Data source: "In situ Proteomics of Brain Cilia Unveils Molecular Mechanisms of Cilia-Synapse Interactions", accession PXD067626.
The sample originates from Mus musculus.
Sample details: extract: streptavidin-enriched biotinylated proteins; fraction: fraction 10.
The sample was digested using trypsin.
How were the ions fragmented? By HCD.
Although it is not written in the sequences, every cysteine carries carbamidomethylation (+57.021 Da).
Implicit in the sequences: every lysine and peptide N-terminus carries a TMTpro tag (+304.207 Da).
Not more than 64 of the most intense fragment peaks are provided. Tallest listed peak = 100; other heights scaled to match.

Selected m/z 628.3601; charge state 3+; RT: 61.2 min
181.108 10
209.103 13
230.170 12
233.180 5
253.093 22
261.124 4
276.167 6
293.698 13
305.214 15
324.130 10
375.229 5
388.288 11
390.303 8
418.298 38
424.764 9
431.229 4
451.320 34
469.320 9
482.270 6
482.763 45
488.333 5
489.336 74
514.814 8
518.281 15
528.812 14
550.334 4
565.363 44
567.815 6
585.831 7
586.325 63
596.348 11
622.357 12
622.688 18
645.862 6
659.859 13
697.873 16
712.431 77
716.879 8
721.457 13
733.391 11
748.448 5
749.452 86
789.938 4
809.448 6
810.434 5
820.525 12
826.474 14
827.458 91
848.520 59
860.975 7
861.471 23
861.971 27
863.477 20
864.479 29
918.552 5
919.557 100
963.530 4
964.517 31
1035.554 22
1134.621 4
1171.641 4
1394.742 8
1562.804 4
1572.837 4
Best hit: IAPYVAHN[+0.9840]FNK [very high, 99%]
Mods: deamidation on N8
Formula: C76[13C]14H137N17[15N]4O22
Precursor error: -0.7 ppm
Cleavages seen: 9 of 10
Ions assigned:
451.320,y1
565.363,y2
712.431,y3
827.458,y4
964.517,y5
482.763,y5^2
1035.554,y6
518.281,y6^2
1134.621,y7
567.815,y7^2
1394.742,y9
697.873,y9^2
733.391,y10^2
418.298,b1
489.336,b2
749.452,b4
848.520,b5
919.557,b6
528.812,b7^2
1171.641,b8
586.325,b8^2
659.859,b9^2
716.879,b10^2
809.448,y4-18
810.434,y4-17
390.303,a1
721.457,a4
820.525,a5
622.357,p-18^3
622.688,p-17^3
181.108,int AH-28
209.103,int AH
253.093,int HN[+0.9840]
261.124,int PY
324.130,int AHN[+0.9840]
431.229,int APYV
305.214,whole tag